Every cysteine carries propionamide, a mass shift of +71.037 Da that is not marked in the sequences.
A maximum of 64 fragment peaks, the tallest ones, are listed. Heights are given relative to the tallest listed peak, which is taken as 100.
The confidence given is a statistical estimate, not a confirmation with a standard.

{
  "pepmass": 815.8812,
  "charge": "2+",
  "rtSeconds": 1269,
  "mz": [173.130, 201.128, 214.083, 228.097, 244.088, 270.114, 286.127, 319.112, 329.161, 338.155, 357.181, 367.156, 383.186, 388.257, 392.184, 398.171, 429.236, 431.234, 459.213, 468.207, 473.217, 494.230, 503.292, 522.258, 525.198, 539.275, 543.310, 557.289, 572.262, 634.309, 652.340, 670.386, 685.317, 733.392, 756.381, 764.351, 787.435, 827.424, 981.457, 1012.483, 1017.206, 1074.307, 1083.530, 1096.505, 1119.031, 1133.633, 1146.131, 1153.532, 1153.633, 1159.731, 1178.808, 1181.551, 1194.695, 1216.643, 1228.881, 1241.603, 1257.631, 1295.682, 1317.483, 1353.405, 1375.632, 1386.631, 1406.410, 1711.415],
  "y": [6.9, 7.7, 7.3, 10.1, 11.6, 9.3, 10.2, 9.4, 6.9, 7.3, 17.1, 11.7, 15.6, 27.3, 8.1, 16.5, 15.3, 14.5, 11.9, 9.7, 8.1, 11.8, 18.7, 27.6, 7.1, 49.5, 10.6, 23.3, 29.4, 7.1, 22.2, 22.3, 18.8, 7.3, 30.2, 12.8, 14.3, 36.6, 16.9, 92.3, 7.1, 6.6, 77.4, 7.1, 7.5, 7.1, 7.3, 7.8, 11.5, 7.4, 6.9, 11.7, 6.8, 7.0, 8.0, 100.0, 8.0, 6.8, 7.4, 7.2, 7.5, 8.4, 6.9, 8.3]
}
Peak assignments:
ion	m/z
b3-H2O+	214.083
y4+	572.262
y6+	756.381
y7+	827.424
y9+	1012.483
y10+	1083.530
y11-NH3+	1153.532
y12+	1241.603
Proposed peptide: GSSSAASAANAAIEHMR, high
Calculated mass: 1629.7529 Da
Error: -3.1 ppm
Bonds covered: 6 of 16
Residues whose order the peaks leave open: G1-A5, A6-S7, A9-N10, A12-I13, E14-R17

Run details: Proteins were digested with trypsin.